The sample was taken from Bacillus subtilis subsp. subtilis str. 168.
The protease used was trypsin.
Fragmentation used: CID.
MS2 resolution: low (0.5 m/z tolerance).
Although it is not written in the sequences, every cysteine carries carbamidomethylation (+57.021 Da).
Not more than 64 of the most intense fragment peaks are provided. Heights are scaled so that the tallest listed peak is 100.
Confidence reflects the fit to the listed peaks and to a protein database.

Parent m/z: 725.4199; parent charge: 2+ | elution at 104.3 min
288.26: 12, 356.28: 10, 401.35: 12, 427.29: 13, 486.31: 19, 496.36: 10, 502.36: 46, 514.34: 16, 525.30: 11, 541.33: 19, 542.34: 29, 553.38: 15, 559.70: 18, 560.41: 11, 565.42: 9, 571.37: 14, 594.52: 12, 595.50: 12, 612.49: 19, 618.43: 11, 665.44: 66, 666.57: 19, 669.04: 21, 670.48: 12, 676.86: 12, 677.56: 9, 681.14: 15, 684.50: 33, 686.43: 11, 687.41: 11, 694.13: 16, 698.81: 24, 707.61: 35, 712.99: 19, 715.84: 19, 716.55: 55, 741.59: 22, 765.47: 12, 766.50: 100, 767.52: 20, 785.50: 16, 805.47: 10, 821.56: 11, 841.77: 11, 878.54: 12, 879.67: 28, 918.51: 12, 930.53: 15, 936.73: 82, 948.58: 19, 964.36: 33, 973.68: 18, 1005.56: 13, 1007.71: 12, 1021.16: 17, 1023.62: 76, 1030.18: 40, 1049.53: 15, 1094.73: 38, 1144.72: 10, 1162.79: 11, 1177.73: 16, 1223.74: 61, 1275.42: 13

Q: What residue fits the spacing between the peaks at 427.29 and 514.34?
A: Peak-to-peak difference 87.05; matches serine (S), residue mass 87.03.

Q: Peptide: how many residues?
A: 13 residues.

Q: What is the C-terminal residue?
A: Arginine, symbol R.

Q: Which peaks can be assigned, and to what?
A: 288.26 y2+ +IR; 401.35 y3+ +I; 502.36 y4+ +T; 665.44 y5+ +Y; 766.50 y6+ +T; 879.67 y7+ +L; 936.73 y8+ +G; 1023.62 y9+ +S; 1094.73 y10+ +A; 1223.74 y11+ +E; 612.49 y11++; 669.04 y12++ +L; 356.28 b3+ +ILE; 427.29 b4+ +A; 514.34 b5+ +S; 571.37 b6+ +G; 684.50 b7+ +L; 785.50 b8+ +T; 948.58 b9+ +Y; 1049.53 b10+ +T; 1162.79 b11+ +I; 496.36 b5-H2O+; 553.38 b6-H2O+; 930.53 b9-H2O+; 1144.72 b11-H2O+; 486.31 a5+; 716.55 precursor-H2O++; 666.57 y5+ M+1

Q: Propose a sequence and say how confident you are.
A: {"ILEASGLTYTIIR": "confident, 99%"}

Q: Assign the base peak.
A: Peak m/z 766.50 -> y6+: the last 6 residues (TYTIIR), charge 1+.

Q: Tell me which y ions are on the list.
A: y2, y3, y4, y5, y6, y7, y8, y9, y10, y11 and y12.

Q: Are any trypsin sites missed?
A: There are none.